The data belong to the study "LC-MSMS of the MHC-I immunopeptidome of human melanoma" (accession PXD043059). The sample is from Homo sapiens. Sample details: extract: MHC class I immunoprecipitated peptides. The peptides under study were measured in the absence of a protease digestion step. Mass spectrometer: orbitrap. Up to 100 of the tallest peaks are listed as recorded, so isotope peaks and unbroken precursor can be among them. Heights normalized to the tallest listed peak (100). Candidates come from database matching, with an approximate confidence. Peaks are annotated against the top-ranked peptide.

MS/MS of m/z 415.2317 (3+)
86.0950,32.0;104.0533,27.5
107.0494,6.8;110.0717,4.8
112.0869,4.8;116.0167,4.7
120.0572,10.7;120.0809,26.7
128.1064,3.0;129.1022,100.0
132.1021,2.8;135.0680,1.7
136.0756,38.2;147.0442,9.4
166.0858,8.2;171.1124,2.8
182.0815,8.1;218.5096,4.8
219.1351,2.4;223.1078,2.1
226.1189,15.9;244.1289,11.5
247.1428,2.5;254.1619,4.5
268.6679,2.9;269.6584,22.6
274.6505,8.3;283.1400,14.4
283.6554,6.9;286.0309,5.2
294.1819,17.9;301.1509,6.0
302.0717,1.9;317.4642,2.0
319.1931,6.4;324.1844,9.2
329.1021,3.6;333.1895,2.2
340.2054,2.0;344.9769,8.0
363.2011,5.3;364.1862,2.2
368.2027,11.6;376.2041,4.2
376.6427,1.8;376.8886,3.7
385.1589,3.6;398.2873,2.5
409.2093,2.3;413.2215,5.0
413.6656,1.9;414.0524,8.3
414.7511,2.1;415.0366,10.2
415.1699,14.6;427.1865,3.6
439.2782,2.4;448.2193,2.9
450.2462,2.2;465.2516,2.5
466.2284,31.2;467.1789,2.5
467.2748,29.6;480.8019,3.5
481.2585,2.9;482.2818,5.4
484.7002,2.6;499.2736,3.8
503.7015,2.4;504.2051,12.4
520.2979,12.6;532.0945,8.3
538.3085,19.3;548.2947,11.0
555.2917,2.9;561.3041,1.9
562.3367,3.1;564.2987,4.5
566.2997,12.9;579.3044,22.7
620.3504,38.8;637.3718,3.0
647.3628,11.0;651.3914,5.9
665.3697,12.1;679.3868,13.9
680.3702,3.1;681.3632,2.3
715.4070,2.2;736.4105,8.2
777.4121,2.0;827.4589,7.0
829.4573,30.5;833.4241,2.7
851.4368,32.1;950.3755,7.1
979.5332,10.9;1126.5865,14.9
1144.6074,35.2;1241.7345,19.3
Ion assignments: y1 (166.0858); y2 (294.1819); y3 (409.2093); y4 (466.2284); y5 (579.3044); y6 (680.3702); y7 (777.4121); y10 (1144.6074); b4 (467.2748); b6 (665.3697); b6²⁺ (333.1895); y4-H2O (448.2193); y5-H2O (561.3041); y10-H2O (1126.5865); y10-NH3²⁺ (564.2987); b4-NH3 (450.2462); b6-H2O (647.3628); b6-H2O²⁺ (324.1844); a4 (439.2782); a6 (637.3718); int GDK (301.1509); int PRN (368.2027); int PRNPT (566.2997); int PRNPTI (679.3868); immonium L/I (86.0950); immonium R-NH3 (112.0869); immonium F (120.0809)
Peptide call: VPRNPTIGDKF
Assignment confidence: secure, 99%
Next best: none close
Mods: none
Matched intensity: 32%
Cleavages seen: 8 of 10
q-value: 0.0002
Protein's organism: Homo sapiens
Neutral mass: 1242.673 Da
Order taken from the database: P2-N4